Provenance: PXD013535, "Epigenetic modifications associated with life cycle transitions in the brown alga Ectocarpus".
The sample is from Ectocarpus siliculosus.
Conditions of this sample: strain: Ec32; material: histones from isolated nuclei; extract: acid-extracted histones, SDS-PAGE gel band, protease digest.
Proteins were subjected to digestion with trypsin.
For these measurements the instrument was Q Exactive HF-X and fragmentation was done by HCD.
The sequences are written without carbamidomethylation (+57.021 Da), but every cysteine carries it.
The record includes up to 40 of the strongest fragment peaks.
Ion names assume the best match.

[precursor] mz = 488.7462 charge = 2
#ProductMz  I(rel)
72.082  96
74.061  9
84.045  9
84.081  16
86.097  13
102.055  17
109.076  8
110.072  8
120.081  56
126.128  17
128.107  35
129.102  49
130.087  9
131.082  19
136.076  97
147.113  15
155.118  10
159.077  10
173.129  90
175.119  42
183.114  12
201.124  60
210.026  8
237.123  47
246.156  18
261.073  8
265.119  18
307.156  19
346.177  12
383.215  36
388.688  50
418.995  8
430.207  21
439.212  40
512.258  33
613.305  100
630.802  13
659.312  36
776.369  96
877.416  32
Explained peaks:
72.08: Imm-V
74.06: Imm-T
84.05: Imm-E-H2O
102.06: Imm-E
110.07: Imm-H
136.08: Imm-Y
173.13: a2
175.12: y1
183.11: b2-H2O
201.12: b2
237.12: int(TY-CO)
246.16: y2
265.12: int(TY)
307.16: y5++
346.18: b3-H2O
383.22: y3
388.69: y6++
430.21: y7-H2O++
439.21: y7++
512.26: y4
613.31: y5
776.37: y6
877.42: y7
Proposed peptide: VTYTEHAR
Confidence in the match: near certain
Mods: none
Elemental formula: C42H65N13O14
Theoretical neutral mass: 975.4774 Da
Error: +0.5 ppm
Intensity explained: 74%
Bond coverage: 7 of 7
Precursor neutral mass: 975.478 Da
Specificity: one end was not made by the enzyme